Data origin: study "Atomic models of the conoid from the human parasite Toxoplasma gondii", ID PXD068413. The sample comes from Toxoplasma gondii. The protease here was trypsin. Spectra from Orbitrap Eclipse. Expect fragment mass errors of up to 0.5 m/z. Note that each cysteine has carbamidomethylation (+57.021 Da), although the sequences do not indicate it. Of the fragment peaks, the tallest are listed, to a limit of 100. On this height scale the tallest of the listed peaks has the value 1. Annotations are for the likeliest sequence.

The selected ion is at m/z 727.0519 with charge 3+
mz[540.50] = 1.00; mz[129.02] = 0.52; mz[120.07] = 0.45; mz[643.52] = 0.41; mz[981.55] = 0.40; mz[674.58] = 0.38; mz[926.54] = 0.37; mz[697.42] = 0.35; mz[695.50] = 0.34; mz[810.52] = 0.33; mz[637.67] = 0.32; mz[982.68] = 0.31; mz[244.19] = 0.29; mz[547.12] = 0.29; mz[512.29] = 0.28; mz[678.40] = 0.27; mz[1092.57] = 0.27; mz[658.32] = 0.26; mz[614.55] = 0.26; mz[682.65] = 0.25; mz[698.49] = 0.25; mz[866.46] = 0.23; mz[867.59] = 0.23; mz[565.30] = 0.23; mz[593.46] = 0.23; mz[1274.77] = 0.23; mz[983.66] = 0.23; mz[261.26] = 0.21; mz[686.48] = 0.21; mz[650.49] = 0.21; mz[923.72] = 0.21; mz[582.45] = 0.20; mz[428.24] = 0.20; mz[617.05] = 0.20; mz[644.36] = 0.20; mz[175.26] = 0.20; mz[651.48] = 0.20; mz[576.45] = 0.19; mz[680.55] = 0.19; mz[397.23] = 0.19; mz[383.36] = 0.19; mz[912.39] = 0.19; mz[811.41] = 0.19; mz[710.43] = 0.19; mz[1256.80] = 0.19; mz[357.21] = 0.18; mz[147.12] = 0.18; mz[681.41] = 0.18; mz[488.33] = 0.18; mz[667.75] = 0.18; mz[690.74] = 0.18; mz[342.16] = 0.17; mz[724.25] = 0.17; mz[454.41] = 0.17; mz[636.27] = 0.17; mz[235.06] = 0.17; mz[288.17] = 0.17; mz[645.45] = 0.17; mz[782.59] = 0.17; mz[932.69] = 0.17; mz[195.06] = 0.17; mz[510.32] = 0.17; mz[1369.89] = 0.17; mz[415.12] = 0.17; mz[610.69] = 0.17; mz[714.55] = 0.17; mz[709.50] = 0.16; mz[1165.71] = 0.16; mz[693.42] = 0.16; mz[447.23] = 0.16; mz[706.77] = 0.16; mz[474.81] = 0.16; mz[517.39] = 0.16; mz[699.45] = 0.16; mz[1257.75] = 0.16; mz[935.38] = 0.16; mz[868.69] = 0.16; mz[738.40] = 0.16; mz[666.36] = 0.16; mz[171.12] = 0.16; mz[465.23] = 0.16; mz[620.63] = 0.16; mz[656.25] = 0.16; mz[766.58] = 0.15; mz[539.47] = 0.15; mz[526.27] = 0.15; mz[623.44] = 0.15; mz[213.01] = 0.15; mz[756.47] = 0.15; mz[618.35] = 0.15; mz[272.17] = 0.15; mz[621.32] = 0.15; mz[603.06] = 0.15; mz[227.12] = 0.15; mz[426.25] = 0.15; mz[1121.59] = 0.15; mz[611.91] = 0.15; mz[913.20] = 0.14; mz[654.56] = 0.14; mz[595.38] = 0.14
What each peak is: 147.12 -> y1 +K, 678.40 -> y6, 866.46 -> y8 +TS, 981.55 -> y9 +D, 454.41 -> b4, 697.42 -> b6 +EN, 810.52 -> b7 +I, 565.30 -> b5-H2O, 357.21 -> y3 or b3, 120.07 -> imm. F, 811.41 -> b7 iso1, 982.68 -> y9 iso1
ID: DLKPENILFQDTSPHSPIK, probability 99%
Calculated mass: 2178.1321 Da | Error: +0.8 ppm | Bond coverage: 7 of 18 | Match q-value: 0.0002 | Protein match: non-specific serine/threonine protein kinase (CDPK6, S8EQY1) | Order not shown by the fragments: D1-P4, E5-N6, L8-Q10, T12-S13, P14-I18